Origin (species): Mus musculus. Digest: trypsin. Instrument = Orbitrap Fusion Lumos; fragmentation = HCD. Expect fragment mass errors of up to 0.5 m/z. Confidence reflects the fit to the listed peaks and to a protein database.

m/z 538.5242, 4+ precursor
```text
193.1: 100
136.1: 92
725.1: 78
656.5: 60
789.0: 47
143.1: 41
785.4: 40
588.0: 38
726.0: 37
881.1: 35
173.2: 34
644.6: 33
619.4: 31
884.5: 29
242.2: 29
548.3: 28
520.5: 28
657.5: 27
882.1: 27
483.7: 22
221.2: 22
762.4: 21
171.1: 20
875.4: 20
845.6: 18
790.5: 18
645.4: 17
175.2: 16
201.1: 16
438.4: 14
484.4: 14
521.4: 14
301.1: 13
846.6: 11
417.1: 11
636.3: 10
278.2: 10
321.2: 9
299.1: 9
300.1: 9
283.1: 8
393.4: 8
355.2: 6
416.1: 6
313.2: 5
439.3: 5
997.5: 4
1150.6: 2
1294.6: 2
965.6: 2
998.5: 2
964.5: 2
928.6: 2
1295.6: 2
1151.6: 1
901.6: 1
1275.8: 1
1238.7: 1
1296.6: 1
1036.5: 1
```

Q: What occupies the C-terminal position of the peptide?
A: Residue: arginine (R).

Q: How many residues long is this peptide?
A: 19 residues long.

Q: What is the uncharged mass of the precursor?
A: Result 2150.068 Da; calc: (m/z − 1.00728) × 4.

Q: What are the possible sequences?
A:
#1 GYGIALQHGSPYRDVFSQR (secure)

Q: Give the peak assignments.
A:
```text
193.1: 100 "a2"
136.1: 92 "Y immonium"
725.1: 78 "y12²⁺"
656.5: 60 "y11²⁺"
789.0: 47 "y13²⁺"
143.1: 41 "?"
785.4: 40 "?"
588.0: 38 "y15³⁺ or b16³⁺"
726.0: 37 "?"
881.1: 35 "y15²⁺"
173.2: 34 "?"
644.6: 33 "y17³⁺"
619.4: 31 "?"
884.5: 29 "?"
242.2: 29 "?"
548.3: 28 "?"
520.5: 28 "?"
657.5: 27 "?"
882.1: 27 "?"
483.7: 22 "y12³⁺ or b10-H2O²⁺"
221.2: 22 "b2"
762.4: 21 "?"
171.1: 20 "?"
875.4: 20 "?"
845.6: 18 "y14²⁺"
790.5: 18 "?"
645.4: 17 "?"
175.2: 16 "y1"
201.1: 16 "?"
438.4: 14 "?"
484.4: 14 "?"
521.4: 14 "?"
301.1: 13 "?"
846.6: 11 "?"
417.1: 11 "?"
636.3: 10 "y5"
278.2: 10 "b3"
321.2: 9 "?"
299.1: 9 "?"
300.1: 9 "?"
283.1: 8 "?"
393.4: 8 "?"
355.2: 6 "?"
416.1: 6 "?"
313.2: 5 "?"
439.3: 5 "?"
997.5: 4 "?"
1150.6: 2 "y9-NH3"
1294.6: 2 "y11-NH3"
965.6: 2 "?"
998.5: 2 "?"
964.5: 2 "?"
928.6: 2 "?"
1295.6: 2 "y11-NH3 M+1"
1151.6: 1 "y9-NH3 M+1"
901.6: 1 "?"
1275.8: 1 "?"
1238.7: 1 "?"
1296.6: 1 "?"
1036.5: 1 "?"
```

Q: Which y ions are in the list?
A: y1, y5, y11, y12, y13, y14, y15 and y17.